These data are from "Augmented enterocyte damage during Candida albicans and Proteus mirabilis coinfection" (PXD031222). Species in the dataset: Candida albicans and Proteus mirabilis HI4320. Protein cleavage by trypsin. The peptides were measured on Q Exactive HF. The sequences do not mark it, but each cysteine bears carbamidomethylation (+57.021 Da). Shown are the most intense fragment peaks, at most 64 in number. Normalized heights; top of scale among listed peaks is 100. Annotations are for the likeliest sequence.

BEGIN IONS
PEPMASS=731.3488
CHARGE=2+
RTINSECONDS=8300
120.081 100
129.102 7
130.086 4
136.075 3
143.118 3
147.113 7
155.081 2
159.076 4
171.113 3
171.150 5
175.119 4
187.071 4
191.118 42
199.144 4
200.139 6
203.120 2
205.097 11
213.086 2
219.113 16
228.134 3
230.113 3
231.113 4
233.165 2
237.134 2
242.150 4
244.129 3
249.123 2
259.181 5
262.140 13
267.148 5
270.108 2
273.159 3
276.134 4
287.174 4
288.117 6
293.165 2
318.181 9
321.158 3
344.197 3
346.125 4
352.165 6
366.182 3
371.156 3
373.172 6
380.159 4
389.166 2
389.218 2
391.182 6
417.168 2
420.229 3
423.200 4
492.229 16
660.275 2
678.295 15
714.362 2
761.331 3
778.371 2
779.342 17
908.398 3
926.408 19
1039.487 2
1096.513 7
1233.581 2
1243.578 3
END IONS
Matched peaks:
- 120.081: imm F
- 129.102: y1-18
- 130.086: y1-17
- 143.118: int. GL-28
- 147.113: y1
- 159.076: int. TG
- 171.113: int. GL
- 187.071: int. GE
- 191.118: a2
- 205.097: int. FG
- 219.113: b2
- 231.113: int. FT-18
- 244.129: y2-18
- 249.123: int. FT
- 262.140: y2
- 270.108: int. TGE-18
- 288.117: int. TGE
- 318.181: int. FGL
- 346.125: int. TED
- 352.165: int. FFG
- 366.182: b3
- 373.172: y3-18
- 389.166: int. TGET
- 391.182: y3
- 423.200: b4
- 492.229: y4
- 660.275: y6-18
- 678.295: y6
- 761.331: y7-18
- 779.342: y7
- 908.398: y8-18
- 926.408: y8
- 1039.487: y9
- 1096.513: y10
- 1243.578: y11
Best hit: AFFGLFTGETEDK [99%]
Modifications: none | Theoretical neutral mass: 1460.6824 Da | Backbone bonds with an ion: 10 of 12 | Protein: Branched-chain-amino-acid aminotransferase (ilvE, B4F1U2) | Protein positions: 287-299 | Precursor neutral mass: 1460.683 Da | Order not shown by the fragments: A1-F2, G8-E9